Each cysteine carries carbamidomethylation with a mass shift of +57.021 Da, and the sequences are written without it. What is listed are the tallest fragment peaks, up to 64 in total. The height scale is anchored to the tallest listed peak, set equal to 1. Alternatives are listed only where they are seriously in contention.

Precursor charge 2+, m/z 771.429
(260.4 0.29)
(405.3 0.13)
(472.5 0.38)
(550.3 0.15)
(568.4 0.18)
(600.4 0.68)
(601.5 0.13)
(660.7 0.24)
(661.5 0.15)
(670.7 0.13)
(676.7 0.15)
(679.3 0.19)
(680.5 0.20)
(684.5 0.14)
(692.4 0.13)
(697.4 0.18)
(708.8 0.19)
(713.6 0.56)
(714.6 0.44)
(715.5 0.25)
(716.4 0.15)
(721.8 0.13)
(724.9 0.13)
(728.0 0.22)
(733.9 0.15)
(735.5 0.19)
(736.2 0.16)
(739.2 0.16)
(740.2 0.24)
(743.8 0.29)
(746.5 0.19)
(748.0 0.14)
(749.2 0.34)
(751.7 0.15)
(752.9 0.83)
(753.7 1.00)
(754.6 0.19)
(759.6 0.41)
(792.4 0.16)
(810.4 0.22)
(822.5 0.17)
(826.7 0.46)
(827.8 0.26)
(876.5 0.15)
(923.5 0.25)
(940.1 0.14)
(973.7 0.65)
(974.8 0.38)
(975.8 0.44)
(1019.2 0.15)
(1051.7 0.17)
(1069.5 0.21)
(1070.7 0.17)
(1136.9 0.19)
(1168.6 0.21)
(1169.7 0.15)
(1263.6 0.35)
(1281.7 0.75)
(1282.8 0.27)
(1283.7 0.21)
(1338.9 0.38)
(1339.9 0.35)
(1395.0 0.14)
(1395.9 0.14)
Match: TTSDYFLLQVLLK picked at isotope +1 (90%)
Mods: none
Calculated mass: 1539.8548 Da
Cleavages seen: 10 of 12
Protein's organism: Homo sapiens
Neutral mass: 1540.843 Da (M+1 peak)
Residues whose order the peaks leave open: S3-D4
Annotated peaks: 260.4 [y2]; 405.3 [b4]; 472.5 [y4]; 550.3 [b5-H2O]; 568.4 [b5]; 600.4 [y5]; 601.5 [y5 13C]; 697.4 [b6-H2O]; 713.6 [y6]; 810.4 [b7-H2O]; 826.7 [y7]; 827.8 [y7 13C]; 923.5 [b8-H2O]; 973.7 [y8]; 974.8 [y8 13C]; 1051.7 [b9-H2O]; 1069.5 [b9]; 1070.7 [b9 13C]; 1136.9 [y9]; 1168.6 [b10]; 1169.7 [b10 13C]; 1281.7 [b11]; 1282.8 [b11 13C]; 1338.9 [y11]; 1339.9 [y11 13C]; 1395.0 [b12]; 1395.9 [b12 13C]

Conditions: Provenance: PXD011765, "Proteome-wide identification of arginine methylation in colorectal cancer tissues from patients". Sample source (organism): Homo sapiens. Conditions of this sample: material: colon tumour tissue, pooled from 10 patients; clinical group: colorectal cancer stage II and III. Enzyme used for proteolysis: trypsin. Mass spectrometer: LTQ Orbitrap Velos. Fragmentation method: CID. The fragment scans are low resolution (about ±0.5 m/z).